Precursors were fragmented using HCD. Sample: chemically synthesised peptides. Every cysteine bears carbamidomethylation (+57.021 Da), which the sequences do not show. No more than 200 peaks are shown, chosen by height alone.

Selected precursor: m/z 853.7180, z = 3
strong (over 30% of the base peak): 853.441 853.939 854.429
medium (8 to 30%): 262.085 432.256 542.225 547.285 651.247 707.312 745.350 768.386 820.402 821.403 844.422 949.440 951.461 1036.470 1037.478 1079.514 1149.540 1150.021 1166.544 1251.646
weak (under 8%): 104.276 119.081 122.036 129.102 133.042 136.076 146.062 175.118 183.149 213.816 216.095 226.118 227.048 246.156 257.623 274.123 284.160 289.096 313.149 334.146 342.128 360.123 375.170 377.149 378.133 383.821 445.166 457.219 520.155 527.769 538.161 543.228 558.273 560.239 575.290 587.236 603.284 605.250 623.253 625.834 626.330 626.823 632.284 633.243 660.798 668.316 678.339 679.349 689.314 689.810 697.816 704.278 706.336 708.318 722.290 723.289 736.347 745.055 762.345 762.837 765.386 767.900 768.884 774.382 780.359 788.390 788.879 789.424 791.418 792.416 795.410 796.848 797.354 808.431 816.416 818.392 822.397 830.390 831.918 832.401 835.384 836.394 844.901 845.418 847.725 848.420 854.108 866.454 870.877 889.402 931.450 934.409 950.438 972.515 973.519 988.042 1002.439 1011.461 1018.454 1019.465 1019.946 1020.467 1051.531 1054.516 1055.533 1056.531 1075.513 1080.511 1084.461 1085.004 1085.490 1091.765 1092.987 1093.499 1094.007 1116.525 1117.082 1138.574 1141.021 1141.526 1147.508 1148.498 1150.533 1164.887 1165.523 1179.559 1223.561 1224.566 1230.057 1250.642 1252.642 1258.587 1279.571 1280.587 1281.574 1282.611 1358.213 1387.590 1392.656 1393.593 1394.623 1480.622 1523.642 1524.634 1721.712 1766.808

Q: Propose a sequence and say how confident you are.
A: TCLFRLCQSGGNESELCDSVAR (99%)

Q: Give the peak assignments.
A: 1036.470: y9+, 707.312: y6+, 820.402: y7+, 1149.540: y20++, 262.085: b2+, 949.440: y8+, 821.403: y7+ M+1, 432.256: y4+, 1079.514: b8+, 951.461: b7+, 1037.478: y9+ M+1, 1166.544: b9+, 547.285: y5+, 1165.523: y10+, 1092.987: y19++, 678.339: b5+, 762.345: b13++, 1019.465: y18++, 375.170: b3+, 1280.587: b11+, 708.318: y6+ M+1, 791.418: b6+, 632.284: b11-NH3++, 950.438: y8+ M+1, 1223.561: b10+, 175.118: y1+, 1141.021: y20-NH3++, 689.314: y6-H2O+, 1394.623: b12+, 1080.511: b8+ M+1, 1279.571: y11+, 1393.593: y13+, 797.354: b14-NH3++, 246.156: y2+, 847.725: precursor-H2O+++, 796.848: b14-H2O++, 1480.622: y14+, 1147.508: y10-H2O+, 1084.461: y19-NH3++, 774.382: b6-NH3+, 1018.454: y9-H2O+, 274.123: int. CL, 1141.526: y20-NH3++ M+1, 679.349: b5+ M+1, 697.816: b12++, 603.284: b10-H2O++, 133.042: Imm-C(cam), 289.096: int. CQ, 792.416: b6+ M+1, 934.409: b7-NH3+, 1721.712: b15-H2O+, 1224.566: b10+ M+1

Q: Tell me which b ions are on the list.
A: b2, b3, b5, b6, b7, b8, b9, b10, b11, b12 and b13.

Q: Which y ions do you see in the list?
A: y1, y2, y4, y5, y6, y7, y8, y9, y10, y11, y13, y14, y18, y19 and y20.